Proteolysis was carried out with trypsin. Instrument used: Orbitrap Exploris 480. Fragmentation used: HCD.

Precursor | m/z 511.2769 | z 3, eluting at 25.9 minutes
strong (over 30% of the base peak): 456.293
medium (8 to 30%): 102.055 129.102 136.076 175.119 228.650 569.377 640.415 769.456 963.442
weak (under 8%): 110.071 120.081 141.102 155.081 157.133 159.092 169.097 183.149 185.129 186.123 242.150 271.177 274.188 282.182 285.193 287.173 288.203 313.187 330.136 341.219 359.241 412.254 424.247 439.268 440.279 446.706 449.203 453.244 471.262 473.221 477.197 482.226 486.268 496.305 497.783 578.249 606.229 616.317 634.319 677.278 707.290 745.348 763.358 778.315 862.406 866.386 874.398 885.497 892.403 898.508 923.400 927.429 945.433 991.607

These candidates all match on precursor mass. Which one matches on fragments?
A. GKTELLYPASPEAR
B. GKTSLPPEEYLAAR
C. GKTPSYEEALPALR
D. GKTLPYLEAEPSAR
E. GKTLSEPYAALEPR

GKTPSYEEALPALR (C). The matched b and y ions number 3 for A, 3 for B, 18 for C, 3 for D and 3 for E.

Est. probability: 99%
Matched peaks: 456.293 = y4 | 228.650 = y4^2 | 963.442 = b9 | 640.415 = y6 | 569.377 = y5 | 769.456 = y7 | 136.076 = Y immonium | 102.055 = E immonium | 175.119 = y1 | 186.123 = b2 | 359.241 = y3 | 892.403 = b8 | 439.268 = y4-NH3 | 945.433 = b9-H2O | 763.358 = b7 | 745.348 = b7-H2O | 169.097 = b2-NH3 | 874.398 = b8-H2O | 477.197 = PSYE internal | 634.319 = b6 | 453.244 = b5-H2O | 285.193 = y5^2 | 157.133 = AL-CO internal | 287.173 = b3 | 288.203 = y2 | 677.278 = PSYEEA internal | 898.508 = y8 | 282.182 = ALP internal | 482.226 = b9^2 | 473.221 = b9-H2O^2 | 185.129 = AL internal | 271.177 = y2-NH3 | 446.706 = b8^2 | 449.203 = TPSY internal